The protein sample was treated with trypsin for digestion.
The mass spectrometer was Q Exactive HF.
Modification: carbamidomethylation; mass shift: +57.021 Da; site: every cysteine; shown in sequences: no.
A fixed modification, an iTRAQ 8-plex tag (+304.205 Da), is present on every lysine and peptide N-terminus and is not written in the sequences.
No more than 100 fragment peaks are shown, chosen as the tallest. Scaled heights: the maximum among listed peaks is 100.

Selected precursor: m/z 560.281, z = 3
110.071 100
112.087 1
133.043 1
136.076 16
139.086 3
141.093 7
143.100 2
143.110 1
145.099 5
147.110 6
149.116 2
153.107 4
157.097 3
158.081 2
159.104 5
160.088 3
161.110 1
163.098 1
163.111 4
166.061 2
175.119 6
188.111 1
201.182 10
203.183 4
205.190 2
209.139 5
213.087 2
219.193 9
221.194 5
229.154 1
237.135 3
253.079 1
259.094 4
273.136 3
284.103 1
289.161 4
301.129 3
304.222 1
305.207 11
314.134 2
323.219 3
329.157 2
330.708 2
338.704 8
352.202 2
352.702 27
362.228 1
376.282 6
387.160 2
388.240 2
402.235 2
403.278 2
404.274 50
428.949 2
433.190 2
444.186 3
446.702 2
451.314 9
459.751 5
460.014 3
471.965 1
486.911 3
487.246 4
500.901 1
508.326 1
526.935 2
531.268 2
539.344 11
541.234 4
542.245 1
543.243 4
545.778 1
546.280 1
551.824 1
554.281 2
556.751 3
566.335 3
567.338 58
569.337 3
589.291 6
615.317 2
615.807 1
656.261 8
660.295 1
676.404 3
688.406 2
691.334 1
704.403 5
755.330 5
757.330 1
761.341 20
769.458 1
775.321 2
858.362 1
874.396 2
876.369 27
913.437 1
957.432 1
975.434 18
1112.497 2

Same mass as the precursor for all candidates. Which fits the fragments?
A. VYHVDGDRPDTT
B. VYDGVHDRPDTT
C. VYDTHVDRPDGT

A.

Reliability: very high
Interpreted peaks:
| m/z | ion |
|---|---|
| 110.071 | H immonium |
| 112.087 | R-NH3 immonium |
| 136.076 | Y immonium |
| 209.139 | int. HV-CO |
| 213.087 | int. PD |
| 237.135 | int. HV |
| 273.136 | int. YH-CO |
| 301.129 | int. YH |
| 314.134 | int. PDT |
| 329.157 | int. GDR |
| 352.702 | b3 2+ |
| 376.282 | a1 |
| 402.235 | b4 2+ |
| 404.274 | b1 |
| 433.190 | y4 |
| 459.751 | b5 2+ |
| 539.344 | a2 |
| 545.778 | b7 2+ |
| 546.280 | b7 2+ isotope |
| 554.281 | parent-H2O 3+ |
| 556.751 | y10 2+ |
| 567.338 | b2 |
| 589.291 | y5 |
| 615.317 | b8-NH3 2+ |
| 676.404 | a3 |
| 704.403 | b3 |
| 761.341 | y7 |
| 858.362 | y8-H2O |
| 876.369 | y8 |
| 957.432 | y9-H2O |
| 975.434 | y9 |
| 1112.497 | y10 |